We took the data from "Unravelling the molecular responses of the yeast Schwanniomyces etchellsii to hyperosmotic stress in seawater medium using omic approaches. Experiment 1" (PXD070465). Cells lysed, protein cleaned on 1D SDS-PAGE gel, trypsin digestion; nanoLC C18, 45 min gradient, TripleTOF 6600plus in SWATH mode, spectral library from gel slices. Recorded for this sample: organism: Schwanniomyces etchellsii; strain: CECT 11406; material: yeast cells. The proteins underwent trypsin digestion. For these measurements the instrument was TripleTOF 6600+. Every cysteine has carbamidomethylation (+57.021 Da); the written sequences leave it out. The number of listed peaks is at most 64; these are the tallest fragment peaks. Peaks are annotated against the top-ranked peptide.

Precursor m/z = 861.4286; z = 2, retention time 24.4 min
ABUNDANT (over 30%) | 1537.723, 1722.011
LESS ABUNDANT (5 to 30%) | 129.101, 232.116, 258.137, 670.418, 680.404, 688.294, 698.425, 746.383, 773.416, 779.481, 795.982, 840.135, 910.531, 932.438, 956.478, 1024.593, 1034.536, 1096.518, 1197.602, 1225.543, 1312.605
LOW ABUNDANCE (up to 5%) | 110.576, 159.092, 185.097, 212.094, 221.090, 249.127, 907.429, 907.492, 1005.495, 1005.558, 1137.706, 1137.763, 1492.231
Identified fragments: 773.416 (y7); 1034.536 (y9); 1197.602 (y10); 1312.605 (y11); 1537.723 (y13)
Leading candidate: AIPQDYFNPETGTLR
Certainty: probable
Mods: none
Calculated monoisotopic mass: 1720.8420 Da
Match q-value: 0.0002
Precursor neutral mass: 1720.843 Da